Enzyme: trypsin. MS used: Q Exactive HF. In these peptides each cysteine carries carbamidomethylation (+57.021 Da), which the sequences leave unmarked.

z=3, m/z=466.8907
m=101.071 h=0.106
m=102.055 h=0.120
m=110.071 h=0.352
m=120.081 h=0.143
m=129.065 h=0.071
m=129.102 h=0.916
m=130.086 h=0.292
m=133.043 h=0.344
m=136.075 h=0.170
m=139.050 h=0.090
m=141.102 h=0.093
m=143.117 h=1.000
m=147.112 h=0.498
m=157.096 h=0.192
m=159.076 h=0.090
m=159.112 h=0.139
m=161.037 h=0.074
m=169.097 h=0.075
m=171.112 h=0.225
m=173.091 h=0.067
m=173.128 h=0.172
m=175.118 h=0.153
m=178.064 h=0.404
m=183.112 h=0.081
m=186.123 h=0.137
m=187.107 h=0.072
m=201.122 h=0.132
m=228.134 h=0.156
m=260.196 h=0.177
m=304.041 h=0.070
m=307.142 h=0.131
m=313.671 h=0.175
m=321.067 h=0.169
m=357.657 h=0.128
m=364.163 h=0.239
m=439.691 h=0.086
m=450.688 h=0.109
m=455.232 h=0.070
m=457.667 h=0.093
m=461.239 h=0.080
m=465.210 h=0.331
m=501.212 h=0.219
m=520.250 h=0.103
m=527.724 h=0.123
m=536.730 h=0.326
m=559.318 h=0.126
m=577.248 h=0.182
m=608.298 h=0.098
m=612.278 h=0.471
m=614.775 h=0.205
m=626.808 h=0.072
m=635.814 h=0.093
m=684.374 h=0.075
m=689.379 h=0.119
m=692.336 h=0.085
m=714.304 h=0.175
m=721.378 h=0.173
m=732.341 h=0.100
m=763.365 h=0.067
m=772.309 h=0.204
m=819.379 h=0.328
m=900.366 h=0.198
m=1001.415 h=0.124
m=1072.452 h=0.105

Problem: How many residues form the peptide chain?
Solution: 13 residues.

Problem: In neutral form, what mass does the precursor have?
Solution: Take the m/z, subtract 1.00728, multiply what remains by 3, and you get 1397.650 Da.

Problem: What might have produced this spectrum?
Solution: GIGVATGEHCQNR
Match confidence: confident, 99%

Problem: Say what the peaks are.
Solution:
143.117: a2
110.071: imm. H
133.043: imm. C(cam)
536.730: y9(2+)
171.112: b2
501.212: y8(2+)
614.775: y11(2+)
900.366: y7
577.248: y4
714.304: y5
228.134: b3
175.118: y1
357.657: y5(2+)
1001.415: y8
527.724: y9-H2O(2+)
102.055: imm. E
450.688: y7(2+)
101.071: imm. Q
1072.452: y9

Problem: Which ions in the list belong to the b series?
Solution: b2 and b3.

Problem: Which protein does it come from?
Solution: Mitochondrial enolase superfamily member 1 (LOC116297186, A0A6P8HXY0, Actinia tenebrosa), residues 295 to 307.

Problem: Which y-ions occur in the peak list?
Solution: y1, y4, y5, y7, y8, y9 and y11.

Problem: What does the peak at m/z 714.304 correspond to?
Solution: The peak at m/z 714.304 belongs to y5, i.e. the last 5 residues (HCQNR), charge 1+.